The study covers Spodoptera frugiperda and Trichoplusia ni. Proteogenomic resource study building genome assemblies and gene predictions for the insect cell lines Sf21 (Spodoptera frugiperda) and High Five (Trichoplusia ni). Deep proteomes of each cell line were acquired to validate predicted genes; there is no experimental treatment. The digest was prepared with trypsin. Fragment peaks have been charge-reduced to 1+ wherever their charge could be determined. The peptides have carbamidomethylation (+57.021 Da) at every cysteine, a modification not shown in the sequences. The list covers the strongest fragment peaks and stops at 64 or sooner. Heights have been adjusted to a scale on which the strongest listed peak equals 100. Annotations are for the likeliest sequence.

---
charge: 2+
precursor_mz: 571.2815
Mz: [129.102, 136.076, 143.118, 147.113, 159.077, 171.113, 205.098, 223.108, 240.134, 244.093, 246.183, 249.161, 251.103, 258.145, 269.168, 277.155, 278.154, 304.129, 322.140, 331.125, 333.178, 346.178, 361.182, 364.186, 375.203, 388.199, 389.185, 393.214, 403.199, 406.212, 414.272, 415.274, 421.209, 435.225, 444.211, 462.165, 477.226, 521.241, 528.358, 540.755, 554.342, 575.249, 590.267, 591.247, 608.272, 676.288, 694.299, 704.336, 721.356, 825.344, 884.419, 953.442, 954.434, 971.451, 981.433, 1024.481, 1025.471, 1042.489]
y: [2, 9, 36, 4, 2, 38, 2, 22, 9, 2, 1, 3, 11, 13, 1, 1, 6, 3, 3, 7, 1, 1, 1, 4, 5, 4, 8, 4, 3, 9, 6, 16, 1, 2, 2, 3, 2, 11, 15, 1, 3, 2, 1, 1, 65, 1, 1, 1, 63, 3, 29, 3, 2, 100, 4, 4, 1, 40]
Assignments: y8 (971.45) | y5 (608.27) | y6 (721.36) | y9 (1042.49) | b2 (171.11) | a2 (143.12) | y7 (884.42) | internal SY-CO (223.11) | b3 (258.15) | y4 (521.24) | internal SY (251.10) | b3-H2O (240.13) | y3 (406.21) | imm. Y (136.08) | y3-NH3 (389.19) | internal SDQ (331.13) | y2 (278.15) | y1 (147.11) | y3-H2O (388.20) | a4 (393.21) | y9-H2O (1024.48) | internal SYI (364.19) | internal ASY-H2O (304.13) | b4-H2O (403.20) | internal ASY (322.14) | internal SDQM (462.17) | internal YI-CO (249.16) | y8-H2O (953.44) | y8-H2O++ (477.23) | internal ISDQ (444.21) | internal AS (159.08) | y8-NH3 (954.43) | y1-H2O (129.10) | internal ASYI (435.23) | internal DQ (244.09) | y5-NH3 (591.25) | y6++ (361.18) | internal SYI-H2O (346.18) | internal YI (277.16) | y6-NH3 (704.34) | y9-NH3 (1025.47) | y5-H2O (590.27) | b4 (421.21)
Shortlist:
- VASYISDQMK (very high, 99%)
Mods: none | Monoisotopic mass: 1140.5485 Da | Protein: Glutaminyl-peptide cyclotransferase (LOC113492186, A0A7E5VAM5) | Residues: 76-85 | Species: Trichoplusia ni | Measured neutral mass: 1140.548 Da | Order not shown by the fragments: none